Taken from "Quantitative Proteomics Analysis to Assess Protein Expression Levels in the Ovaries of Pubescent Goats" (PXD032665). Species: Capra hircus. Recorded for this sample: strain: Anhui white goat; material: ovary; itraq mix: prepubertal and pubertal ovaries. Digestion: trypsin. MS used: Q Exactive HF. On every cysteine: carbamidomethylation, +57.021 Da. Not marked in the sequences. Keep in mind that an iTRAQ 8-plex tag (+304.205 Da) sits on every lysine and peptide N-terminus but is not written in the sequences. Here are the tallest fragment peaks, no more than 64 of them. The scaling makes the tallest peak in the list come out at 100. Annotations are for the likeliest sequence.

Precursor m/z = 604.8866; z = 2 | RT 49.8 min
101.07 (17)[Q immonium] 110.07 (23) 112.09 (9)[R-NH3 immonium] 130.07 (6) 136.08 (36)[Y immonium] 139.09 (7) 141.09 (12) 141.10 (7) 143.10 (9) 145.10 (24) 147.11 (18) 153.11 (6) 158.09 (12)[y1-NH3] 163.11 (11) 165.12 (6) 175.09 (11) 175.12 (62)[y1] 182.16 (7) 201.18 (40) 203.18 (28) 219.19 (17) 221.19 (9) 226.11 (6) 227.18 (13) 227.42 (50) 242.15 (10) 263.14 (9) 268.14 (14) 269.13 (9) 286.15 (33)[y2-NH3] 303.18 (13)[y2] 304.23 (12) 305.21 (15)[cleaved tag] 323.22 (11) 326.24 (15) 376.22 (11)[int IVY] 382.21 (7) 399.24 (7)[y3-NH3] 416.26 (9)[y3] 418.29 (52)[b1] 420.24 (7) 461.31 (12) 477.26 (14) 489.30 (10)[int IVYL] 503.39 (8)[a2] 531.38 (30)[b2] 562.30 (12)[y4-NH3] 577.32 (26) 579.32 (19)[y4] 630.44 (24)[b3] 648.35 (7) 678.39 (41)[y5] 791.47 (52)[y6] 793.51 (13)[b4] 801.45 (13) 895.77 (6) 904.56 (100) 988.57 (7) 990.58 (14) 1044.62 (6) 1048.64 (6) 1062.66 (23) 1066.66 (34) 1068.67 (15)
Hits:
1) LIVYLQR, probability 0.99
Elemental formula: C50[13C]7H97N14[15N]O13 | Calculated mass: 1207.7595 Da | Precursor error: -0.7 ppm | Bond coverage: 6 of 6 | Observed mass: 1207.759 Da